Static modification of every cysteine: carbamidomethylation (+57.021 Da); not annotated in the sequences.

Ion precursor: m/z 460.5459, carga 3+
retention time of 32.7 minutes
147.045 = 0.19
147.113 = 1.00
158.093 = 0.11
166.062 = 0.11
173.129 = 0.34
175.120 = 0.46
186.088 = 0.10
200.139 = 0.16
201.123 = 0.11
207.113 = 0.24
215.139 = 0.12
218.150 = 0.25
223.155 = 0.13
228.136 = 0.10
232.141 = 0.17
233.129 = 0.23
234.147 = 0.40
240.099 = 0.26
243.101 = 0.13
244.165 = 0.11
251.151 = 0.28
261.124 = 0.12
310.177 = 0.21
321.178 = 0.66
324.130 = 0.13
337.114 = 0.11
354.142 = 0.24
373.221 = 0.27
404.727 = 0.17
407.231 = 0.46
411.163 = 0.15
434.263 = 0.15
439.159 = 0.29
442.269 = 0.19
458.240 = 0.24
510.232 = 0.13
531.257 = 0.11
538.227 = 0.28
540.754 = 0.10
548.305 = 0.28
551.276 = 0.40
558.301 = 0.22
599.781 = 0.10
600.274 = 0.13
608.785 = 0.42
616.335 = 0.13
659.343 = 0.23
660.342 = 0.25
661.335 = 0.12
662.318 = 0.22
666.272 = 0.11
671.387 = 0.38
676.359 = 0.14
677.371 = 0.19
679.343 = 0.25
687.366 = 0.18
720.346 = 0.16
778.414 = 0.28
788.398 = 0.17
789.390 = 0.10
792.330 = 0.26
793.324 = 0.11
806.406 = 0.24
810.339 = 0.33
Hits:
1. YN[Deamidated]GEHVQGSPYK [near certain, 98%]
Theoretical neutral mass: 1378.6153 Da; Share of listed intensity explained: 27%; Backbone bonds with an ion: 7 of 11; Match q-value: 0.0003; Neutral mass: 1378.616 Da; Residues the ladder does not order: N2-E4, Q7-S9
Identified fragments:
147.045 = 0.19 <unknown>
147.113 = 1.00 <y1>
158.093 = 0.11 <unknown>
166.062 = 0.11 <unknown>
173.129 = 0.34 <unknown>
175.120 = 0.46 <unknown>
186.088 = 0.10 <unknown>
200.139 = 0.16 <unknown>
201.123 = 0.11 <unknown>
207.113 = 0.24 <unknown>
215.139 = 0.12 <unknown>
218.150 = 0.25 <unknown>
223.155 = 0.13 <unknown>
228.136 = 0.10 <unknown>
232.141 = 0.17 <unknown>
233.129 = 0.23 <unknown>
234.147 = 0.40 <unknown>
240.099 = 0.26 <unknown>
243.101 = 0.13 <unknown>
244.165 = 0.11 <unknown>
251.151 = 0.28 <unknown>
261.124 = 0.12 <unknown>
310.177 = 0.21 <y2>
321.178 = 0.66 <unknown>
324.130 = 0.13 <int(GEH)>
337.114 = 0.11 <unknown>
354.142 = 0.24 <unknown>
373.221 = 0.27 <unknown>
404.727 = 0.17 <unknown>
407.231 = 0.46 <y3>
411.163 = 0.15 <unknown>
434.263 = 0.15 <unknown>
439.159 = 0.29 <int(N[Deamidated]GEH)>
442.269 = 0.19 <unknown>
458.240 = 0.24 <y8++>
510.232 = 0.13 <unknown>
531.257 = 0.11 <unknown>
538.227 = 0.28 <unknown>
540.754 = 0.10 <unknown>
548.305 = 0.28 <unknown>
551.276 = 0.40 <unknown>
558.301 = 0.22 <unknown>
599.781 = 0.10 <y11-H2O++>
600.274 = 0.13 <y11-NH3++>
608.785 = 0.42 <y11++>
616.335 = 0.13 <unknown>
659.343 = 0.23 <unknown>
660.342 = 0.25 <unknown>
661.335 = 0.12 <y6-H2O>
662.318 = 0.22 <y6-NH3>
666.272 = 0.11 <unknown>
671.387 = 0.38 <unknown>
676.359 = 0.14 <unknown>
677.371 = 0.19 <unknown>
679.343 = 0.25 <y6>
687.366 = 0.18 <unknown>
720.346 = 0.16 <unknown>
778.414 = 0.28 <y7>
788.398 = 0.17 <unknown>
789.390 = 0.10 <unknown>
792.330 = 0.26 <unknown>
793.324 = 0.11 <unknown>
806.406 = 0.24 <unknown>
810.339 = 0.33 <unknown>

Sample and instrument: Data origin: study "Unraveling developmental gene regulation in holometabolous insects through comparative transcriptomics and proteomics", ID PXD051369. Biological source: Bombyx mori. Sample details: material: whole animal; time: pupa, day 3 post-pupation; stage: pupa. Digest: trypsin. Acquisition details: instrument Orbitrap Exploris 480, fragmentation HCD.